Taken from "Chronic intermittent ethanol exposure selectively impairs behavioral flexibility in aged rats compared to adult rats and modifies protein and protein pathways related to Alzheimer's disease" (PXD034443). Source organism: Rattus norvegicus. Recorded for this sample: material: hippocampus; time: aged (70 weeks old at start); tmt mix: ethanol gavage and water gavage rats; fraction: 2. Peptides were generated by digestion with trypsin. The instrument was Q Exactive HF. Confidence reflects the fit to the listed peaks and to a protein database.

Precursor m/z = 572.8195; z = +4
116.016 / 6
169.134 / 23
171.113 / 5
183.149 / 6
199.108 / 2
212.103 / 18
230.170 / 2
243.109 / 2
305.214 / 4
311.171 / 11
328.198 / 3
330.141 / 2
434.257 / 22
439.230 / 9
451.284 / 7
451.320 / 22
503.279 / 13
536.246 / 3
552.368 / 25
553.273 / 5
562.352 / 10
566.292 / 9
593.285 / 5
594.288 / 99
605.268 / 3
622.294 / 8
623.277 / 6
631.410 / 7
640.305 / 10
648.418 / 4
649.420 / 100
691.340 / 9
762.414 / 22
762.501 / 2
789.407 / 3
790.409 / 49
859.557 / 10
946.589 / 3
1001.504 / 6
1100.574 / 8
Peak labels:
451.32,y1
552.37,y2
649.42,y3
762.50,y4
859.56,y5
946.59,y6
434.26,b1
594.29,b2
691.34,b3
790.41,b4
1001.50,b6
1100.57,b7
631.41,y3-H2O
566.29,a2
762.41,a4
171.11,int(PT-CO)
199.11,int(PT)
212.10,int(PN)
243.11,int(QN)
311.17,int(VPN)
330.14,int(QNS)
439.23,int(PNVQ)
553.27,int(PNVQN)
640.31,int(PNVQNS)
305.21,tag ion
Putative peptide: (+304.21)-EC(+57.02)PVPNVQNSPIPTK(+304.21), 99%
Modifications: a TMTpro tag on the N-terminus, carbamidomethylation on C2 and a TMTpro tag on K15
Formula: C88[13C]14H168N22[15N]4O30S
Error: -0.1 ppm
Explained intensity: 82%
Cleavages seen: 12 of 14
Observed mass: 2287.249 Da